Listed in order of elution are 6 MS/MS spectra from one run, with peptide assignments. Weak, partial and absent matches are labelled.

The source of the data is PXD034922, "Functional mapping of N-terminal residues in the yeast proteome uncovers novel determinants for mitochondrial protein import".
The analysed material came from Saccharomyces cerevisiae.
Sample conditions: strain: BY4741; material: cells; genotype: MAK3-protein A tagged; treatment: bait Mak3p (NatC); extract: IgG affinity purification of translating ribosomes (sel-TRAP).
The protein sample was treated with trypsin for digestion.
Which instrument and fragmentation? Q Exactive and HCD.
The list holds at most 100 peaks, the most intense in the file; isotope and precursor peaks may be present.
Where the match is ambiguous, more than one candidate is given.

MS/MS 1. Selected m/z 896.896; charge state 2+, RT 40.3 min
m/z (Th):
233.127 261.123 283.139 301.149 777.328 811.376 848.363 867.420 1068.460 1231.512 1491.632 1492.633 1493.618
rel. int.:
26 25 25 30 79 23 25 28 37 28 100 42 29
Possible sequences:
1. NSVPYYGYAPESSSDR picked at isotope +1 [0.90]
PTMs: none
Calculated monoisotopic mass: 1790.7748 Da
Order not shown by the fragments: N1-V3, P4-Y5, G7-Y8, P10-R16
Fragment matches: [(233.127, "internal PY-CO"), (261.123, "internal PY"), (283.139, "b3-H2O"), (301.149, "b3"), (777.328, "y7"), (848.363, "y8"), (1068.460, "y10"), (1231.512, "y11"), (1491.632, "y13"), (1492.633, "y13 iso1")]

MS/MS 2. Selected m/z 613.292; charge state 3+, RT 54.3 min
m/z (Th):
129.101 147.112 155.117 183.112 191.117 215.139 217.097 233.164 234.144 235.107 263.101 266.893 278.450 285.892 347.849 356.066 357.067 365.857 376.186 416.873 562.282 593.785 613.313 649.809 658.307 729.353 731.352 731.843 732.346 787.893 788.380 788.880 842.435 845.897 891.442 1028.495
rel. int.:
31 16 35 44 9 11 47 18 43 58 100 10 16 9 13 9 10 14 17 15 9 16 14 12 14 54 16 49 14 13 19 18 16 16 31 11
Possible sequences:
1. FDLFEGTHSLEVNN[Deamidated]SK [0.85]
2. FDLFEGTHSLEVN[Deamidated]NSK [0.15]
PTMs: deamidation on N14
Calculated monoisotopic mass: 1836.8530 Da
Order not shown by the fragments: G6-T7, S9-E11, V12-N14
Fragment matches for the leading candidate: [(129.101, "y1-H2O"), (147.112, "y1"), (234.144, "y2"), (235.107, "a2"), (263.101, "b2"), (376.186, "b3"), (562.282, "y5"), (593.785, "y11^2"), (658.307, "y12^2"), (731.843, "y13^2"), (732.346, "y13^2 iso1"), (788.380, "y14^2"), (788.880, "y14^2 iso1"), (845.897, "y15^2"), (891.442, "y8"), (1028.495, "y9")]

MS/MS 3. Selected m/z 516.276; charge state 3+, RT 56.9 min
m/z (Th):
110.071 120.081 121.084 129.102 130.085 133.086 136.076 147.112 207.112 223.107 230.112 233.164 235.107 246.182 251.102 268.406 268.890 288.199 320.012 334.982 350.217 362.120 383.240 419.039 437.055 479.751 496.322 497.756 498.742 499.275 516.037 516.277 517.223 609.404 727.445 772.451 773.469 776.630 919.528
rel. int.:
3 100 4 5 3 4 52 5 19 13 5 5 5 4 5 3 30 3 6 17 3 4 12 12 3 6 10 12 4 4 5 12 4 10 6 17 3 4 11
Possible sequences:
1. FSYTQFYLLHVK picked at isotope +1 [0.99]
PTMs: none
Calculated monoisotopic mass: 1544.8028 Da
Order not shown by the fragments: F1-S2, Y3-Q5, F6-Y7
Fragment matches: [(110.071, "immonium H"), (120.081, "immonium F"), (121.084, "immonium F iso1"), (129.102, "y1-H2O"), (130.085, "y1-NH3"), (136.076, "immonium Y"), (147.112, "y1"), (207.112, "a2"), (223.107, "internal SY-CO"), (230.112, "internal TQ"), (235.107, "b2"), (246.182, "y2"), (251.102, "internal SY"), (350.217, "internal LHV"), (383.240, "y3"), (496.322, "y4"), (609.404, "y5"), (919.528, "y7")]

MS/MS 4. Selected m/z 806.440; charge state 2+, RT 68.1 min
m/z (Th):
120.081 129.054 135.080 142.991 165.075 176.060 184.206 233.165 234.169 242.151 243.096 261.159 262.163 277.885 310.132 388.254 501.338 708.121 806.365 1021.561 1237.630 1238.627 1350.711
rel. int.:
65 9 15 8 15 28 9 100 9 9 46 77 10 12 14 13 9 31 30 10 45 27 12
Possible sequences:
1. FLISEEDYLLLQK picked at isotope +1 [0.90]
PTMs: none
Calculated monoisotopic mass: 1609.8603 Da
Order not shown by the fragments: F1-L2, S4-E5, E6-L9, L11-K13
Fragment matches: [(120.081, "immonium F"), (233.165, "a2"), (234.169, "a2 iso1"), (242.151, "internal LQ"), (261.159, "b2"), (262.163, "b2 iso1"), (388.254, "y3"), (501.338, "y4"), (1021.561, "y8"), (1237.630, "y10"), (1238.627, "y10 iso1"), (1350.711, "y11")]

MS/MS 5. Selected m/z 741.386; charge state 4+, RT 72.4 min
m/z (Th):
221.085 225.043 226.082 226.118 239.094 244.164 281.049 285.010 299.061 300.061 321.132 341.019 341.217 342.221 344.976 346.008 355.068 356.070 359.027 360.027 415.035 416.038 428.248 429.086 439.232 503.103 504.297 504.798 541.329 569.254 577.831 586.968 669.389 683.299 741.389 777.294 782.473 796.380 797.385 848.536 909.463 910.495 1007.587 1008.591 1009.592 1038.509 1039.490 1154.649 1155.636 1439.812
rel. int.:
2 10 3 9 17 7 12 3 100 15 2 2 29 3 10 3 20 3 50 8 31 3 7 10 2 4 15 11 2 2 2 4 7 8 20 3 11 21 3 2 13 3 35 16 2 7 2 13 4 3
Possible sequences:
1. TSHLDELIENANSVN[Deamidated]GIFPQLQLSPPK [0.65]
2. TSHLDELIENAN[Deamidated]SVNGIFPQLQLSPPK [0.15]
3. TSHLDELIEN[Deamidated]ANSVNGIFPQLQLSPPK [0.10]
Fragment matches for the leading candidate: [(244.164, "y2"), (341.217, "y3"), (342.221, "y3 iso1"), (428.248, "y4"), (439.232, "b4"), (504.297, "y9^2"), (504.798, "y9^2 iso1"), (541.329, "y5"), (577.831, "y10^2"), (669.389, "y6"), (683.299, "b6"), (782.473, "y7"), (796.380, "b7"), (797.385, "b7 iso1"), (909.463, "b8"), (1007.587, "y9"), (1008.591, "y9 iso1"), (1009.592, "y9 iso2"), (1038.509, "b9"), (1154.649, "y10")]

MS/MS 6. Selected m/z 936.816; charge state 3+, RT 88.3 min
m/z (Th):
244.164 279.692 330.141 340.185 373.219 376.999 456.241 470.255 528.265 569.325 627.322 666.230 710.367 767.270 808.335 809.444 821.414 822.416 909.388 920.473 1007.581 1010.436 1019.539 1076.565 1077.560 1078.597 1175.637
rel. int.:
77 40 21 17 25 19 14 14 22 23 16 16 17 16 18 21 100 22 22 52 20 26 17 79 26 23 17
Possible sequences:
1. ILENVPELVAPYSIFLTTN[Deamidated]GNYDPK [0.65]
2. ILENVPELVAPYSIFLTTNGN[Deamidated]YDPK [0.15]
Fragment matches for the leading candidate: [(244.164, "y2"), (340.185, "internal PEL"), (456.241, "internal LENV"), (470.255, "b4"), (569.325, "b5"), (808.335, "y7"), (909.388, "y8"), (1007.581, "b9"), (1010.436, "y9"), (1078.597, "b10"), (1175.637, "b11")]